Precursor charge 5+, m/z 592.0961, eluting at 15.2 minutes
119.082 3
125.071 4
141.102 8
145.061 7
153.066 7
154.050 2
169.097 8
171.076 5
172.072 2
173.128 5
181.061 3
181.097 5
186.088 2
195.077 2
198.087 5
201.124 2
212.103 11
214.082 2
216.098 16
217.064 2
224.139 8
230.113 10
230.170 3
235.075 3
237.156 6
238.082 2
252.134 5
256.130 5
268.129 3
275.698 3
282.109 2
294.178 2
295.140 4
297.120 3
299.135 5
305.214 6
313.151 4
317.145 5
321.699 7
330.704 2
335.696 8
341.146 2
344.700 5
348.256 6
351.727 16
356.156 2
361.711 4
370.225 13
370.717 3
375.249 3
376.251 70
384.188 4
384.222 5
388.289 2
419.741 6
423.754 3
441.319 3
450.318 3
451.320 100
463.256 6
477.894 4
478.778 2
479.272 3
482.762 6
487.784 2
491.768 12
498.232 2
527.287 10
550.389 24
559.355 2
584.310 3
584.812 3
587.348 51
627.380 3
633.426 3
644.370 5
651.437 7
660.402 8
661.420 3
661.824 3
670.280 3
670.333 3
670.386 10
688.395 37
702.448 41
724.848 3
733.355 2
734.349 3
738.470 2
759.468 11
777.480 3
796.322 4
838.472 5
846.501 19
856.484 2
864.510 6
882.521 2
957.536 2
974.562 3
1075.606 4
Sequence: unassigned
Observed mass: 2955.444 Da

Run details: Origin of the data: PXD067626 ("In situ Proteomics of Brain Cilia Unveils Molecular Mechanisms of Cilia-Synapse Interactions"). The origin of the sample is Mus musculus. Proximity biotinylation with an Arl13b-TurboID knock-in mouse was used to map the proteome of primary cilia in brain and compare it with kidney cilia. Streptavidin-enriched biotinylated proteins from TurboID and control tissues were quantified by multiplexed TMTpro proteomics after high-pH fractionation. Experimental condition: extract: streptavidin-enriched biotinylated proteins; fraction: fraction 6. The enzyme used for digestion was trypsin. Ion dissociation was performed by HCD.